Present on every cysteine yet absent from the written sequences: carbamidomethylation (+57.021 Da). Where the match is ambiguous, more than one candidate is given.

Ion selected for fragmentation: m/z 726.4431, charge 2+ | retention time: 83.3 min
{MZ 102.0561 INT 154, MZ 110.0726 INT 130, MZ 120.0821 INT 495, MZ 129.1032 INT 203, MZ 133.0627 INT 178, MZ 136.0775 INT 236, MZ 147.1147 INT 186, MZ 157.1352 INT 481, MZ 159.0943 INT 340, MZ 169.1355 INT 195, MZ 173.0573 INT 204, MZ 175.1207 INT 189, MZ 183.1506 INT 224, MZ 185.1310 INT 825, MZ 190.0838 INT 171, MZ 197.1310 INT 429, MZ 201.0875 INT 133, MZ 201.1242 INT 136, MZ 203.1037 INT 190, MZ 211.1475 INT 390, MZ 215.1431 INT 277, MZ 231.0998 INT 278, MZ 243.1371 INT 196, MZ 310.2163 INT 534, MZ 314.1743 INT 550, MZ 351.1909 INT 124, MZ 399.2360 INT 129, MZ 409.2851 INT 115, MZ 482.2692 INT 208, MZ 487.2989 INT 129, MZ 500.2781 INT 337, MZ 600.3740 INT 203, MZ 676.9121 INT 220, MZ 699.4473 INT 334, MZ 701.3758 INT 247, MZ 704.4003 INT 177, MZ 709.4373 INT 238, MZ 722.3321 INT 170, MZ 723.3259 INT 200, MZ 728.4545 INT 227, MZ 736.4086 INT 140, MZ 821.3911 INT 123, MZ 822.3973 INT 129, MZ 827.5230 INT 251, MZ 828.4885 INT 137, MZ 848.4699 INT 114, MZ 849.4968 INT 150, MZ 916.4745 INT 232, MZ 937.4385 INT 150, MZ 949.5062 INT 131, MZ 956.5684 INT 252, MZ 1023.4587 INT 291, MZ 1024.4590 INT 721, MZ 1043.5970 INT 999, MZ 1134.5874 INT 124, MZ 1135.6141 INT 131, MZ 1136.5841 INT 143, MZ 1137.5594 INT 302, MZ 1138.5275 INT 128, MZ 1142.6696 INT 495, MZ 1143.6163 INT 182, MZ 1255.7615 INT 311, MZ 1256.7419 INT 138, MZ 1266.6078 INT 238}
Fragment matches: y1 at 175.1207, y4 at 487.2989, y6 at 728.4545, y7 at 827.5230, y8 at 956.5684, y9 at 1043.5970, y10 at 1142.6696, y11 at 1255.7615, y12^2 at 676.9121, b2 at 197.1310, b3 at 310.2163, b4 at 409.2851, y3-NH3 at 399.2360, a2 at 169.1355, imm. E at 102.0561
Potential peptides:
1. VPLVSEVQIAQLR (prob. 0.99)
Modifications: none
Formula: C65H114N18O19
Calculated monoisotopic mass: 1450.8508 Da
Share of listed intensity explained: 28%
Protein: Extended synaptotagmin-2 (ESYT2, A0FGR8)
Measured neutral mass: 1450.872 Da
Termini: one end was not made by the enzyme

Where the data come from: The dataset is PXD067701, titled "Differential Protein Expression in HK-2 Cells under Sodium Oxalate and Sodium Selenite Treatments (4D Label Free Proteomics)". The sample was prepared from Homo sapiens. Proteins were cut into peptides with trypsin. Spectra were acquired by HCD fragmentation; the instrument was Q Exactive.